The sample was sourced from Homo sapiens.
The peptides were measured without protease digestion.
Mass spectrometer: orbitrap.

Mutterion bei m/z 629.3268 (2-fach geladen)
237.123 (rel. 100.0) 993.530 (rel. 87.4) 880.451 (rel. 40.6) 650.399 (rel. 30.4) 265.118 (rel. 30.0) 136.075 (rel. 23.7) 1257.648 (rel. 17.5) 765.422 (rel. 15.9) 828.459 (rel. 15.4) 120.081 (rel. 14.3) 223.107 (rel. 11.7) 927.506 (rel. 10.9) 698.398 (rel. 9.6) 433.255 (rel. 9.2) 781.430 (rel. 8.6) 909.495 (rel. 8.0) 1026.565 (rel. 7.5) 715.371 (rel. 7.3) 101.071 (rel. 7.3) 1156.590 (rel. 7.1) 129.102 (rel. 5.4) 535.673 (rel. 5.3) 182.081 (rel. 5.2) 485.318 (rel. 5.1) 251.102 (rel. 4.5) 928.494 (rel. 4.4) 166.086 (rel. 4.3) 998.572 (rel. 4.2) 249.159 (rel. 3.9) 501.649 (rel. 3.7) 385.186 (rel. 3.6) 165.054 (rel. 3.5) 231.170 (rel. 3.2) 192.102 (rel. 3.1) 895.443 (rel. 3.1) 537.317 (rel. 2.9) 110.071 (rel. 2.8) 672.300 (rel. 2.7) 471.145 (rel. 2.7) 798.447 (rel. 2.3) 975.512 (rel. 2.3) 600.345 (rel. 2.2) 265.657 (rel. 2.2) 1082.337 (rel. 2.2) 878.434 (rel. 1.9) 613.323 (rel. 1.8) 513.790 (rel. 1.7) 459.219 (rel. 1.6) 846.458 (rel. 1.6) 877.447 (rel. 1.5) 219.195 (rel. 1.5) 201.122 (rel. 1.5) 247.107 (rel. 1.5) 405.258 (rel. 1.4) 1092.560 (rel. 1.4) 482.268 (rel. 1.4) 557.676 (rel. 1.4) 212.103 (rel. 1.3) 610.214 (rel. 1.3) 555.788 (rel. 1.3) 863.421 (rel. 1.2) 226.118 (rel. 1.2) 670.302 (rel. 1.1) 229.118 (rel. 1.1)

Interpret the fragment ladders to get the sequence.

The precursor ion (m/z 629.3268, charge 2+) has a neutral mass of 1256.639 Da.

Start at 19.018 (water plus a proton) and follow the y series from the C-terminus:
y1 166.086: +147.068 = F
y ion 537.317: +371.231 = an open gap
y ion 650.399: +113.082 = L/I
y ion 765.422: +115.023 = D
y ion 880.451: +115.029 = D
y ion 993.530: +113.079 = L/I
y ion 1156.590: +163.060 = Y
MH+ exceeds the last y ion by 101.06, corresponding to T

The b-ion series, read from the N-terminus, with a start of 1.007 (one proton):
b2 265.118: +264.111 = possibly T + Y (order not shown)
b ion 877.447: +612.329 = an open gap
b ion 1092.560: +215.113 = possibly K + S (order not shown)
Step from the final b ion to the whole peptide (MH+ - H2O): 147.08 = F

Joining the ladders at b 877.447 and y 537.317: 156.11 = R

Result: TYLDDLR(215.113 Da)F, incomplete where a mass is shown. L = Leu or Ile.

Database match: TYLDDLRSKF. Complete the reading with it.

SK accounts for the 215.113 gap (calc. 215.127).
Peptide mass: 1256.640 Da (calculated).

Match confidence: 99%
Peak identities: 120.081: imm(F); 136.075: imm(Y); 166.086: y1; 201.122: internal LD-28; 229.118: internal LD; 237.123: a2; 247.107: b2-18; 265.118: b2; 485.318: internal LRSK; 537.317: y4; 650.399: y5; 765.422: y6; 863.421: y7-17; 877.447: b7; 880.451: y7; 975.512: y8-18; 993.530: y8; 1092.560: b9; 1156.590: y9; 1257.648: prec